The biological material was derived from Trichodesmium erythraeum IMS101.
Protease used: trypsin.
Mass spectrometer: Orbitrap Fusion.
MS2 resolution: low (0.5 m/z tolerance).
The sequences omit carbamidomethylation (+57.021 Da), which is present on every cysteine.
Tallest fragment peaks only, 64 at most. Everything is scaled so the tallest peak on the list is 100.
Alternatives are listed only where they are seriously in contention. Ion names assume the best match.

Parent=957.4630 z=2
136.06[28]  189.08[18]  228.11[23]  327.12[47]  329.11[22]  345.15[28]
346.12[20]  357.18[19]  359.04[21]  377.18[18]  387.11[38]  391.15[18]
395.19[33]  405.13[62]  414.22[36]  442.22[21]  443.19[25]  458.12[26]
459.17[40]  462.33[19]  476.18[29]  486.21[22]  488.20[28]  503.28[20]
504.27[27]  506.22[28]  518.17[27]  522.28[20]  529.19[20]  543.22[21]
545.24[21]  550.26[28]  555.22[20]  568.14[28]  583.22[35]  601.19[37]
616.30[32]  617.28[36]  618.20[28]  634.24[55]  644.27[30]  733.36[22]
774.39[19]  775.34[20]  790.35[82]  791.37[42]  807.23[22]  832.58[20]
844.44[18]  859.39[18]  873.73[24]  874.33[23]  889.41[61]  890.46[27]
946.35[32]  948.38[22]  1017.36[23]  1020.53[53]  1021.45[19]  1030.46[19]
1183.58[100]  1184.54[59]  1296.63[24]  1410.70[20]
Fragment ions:
Y immonium: 136.06
b(2): 189.08
y(2)-H2O: 228.11
y(3): 377.18
b(4)-H2O: 387.11
b(4): 405.13
a(5): 476.18
b(5)-H2O: 486.21
y(4)-H2O: 488.20
b(5): 504.27
y(4): 506.22
b(6)-NH3: 601.19
y(5)-H2O: 616.30
y(5)-NH3: 617.28
b(6): 618.20
y(5): 634.24
y(6): 733.36
y(7): 790.35
y(7) isotope: 791.37
y(8): 889.41
y(8) isotope: 890.46
parent-H2O++: 948.38
y(9): 1020.53
y(9) isotope: 1021.45
y(10): 1183.58
y(10) isotope: 1184.54
y(11): 1296.63
y(12): 1410.70
ID: MGTDVNIYMVGVQEMVK, 0.99
PTMs: none
Formula: C82H136N20O26S3
Calculated mass: 1912.9097 Da
Precursor mass error: +0.9 ppm
Matched intensity: 54%
Bond coverage: 12 of 16
Source protein: Anti-sigma factor antagonist (Tery_5015, Q10UZ7)
Protein's organism: Trichodesmium erythraeum
Precursor neutral mass: 1912.911 Da
Order not shown by the fragments: M1-G2, T3-D4, M15-K17